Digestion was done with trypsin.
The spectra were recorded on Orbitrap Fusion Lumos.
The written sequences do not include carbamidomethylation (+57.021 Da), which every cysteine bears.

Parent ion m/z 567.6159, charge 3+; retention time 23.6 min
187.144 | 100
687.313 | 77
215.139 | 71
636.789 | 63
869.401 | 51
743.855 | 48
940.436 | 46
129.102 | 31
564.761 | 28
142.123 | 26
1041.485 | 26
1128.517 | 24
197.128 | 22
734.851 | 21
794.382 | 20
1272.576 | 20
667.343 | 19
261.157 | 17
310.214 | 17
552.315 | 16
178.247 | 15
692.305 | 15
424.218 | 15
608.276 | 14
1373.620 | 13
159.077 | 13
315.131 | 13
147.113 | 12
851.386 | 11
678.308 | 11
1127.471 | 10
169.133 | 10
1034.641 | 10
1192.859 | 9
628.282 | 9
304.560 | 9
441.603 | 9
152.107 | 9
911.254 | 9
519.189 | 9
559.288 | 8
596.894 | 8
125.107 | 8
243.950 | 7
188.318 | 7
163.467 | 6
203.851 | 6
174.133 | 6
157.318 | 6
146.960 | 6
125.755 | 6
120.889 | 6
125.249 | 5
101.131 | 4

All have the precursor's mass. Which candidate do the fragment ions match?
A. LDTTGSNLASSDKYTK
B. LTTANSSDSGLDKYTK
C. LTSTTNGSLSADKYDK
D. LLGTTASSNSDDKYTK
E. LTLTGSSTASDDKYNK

(E)
Counting the matched b and y ions gives 2 for A, 4 for B, 4 for C, 3 for D and 18 for E.

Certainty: confident, 99%
Assigned peaks: y1-H2O 129.102; y1 147.113; internal TG 159.077; a2 187.144; b2-H2O 197.128; b2 215.139; y2 261.157; b3-H2O 310.214; y3 424.218; y4 552.315; y10(2+) 564.761; y11(2+) 608.276; y12-NH3(2+) 628.282; y12(2+) 636.789; y5 667.343; y13-H2O(2+) 678.308; y13(2+) 687.313; y14-H2O(2+) 734.851; y14(2+) 743.855; y15(2+) 794.382; y7-H2O 851.386; y7 869.401; y8 940.436; y9 1041.485; y10 1128.517; y12 1272.576; y13 1373.620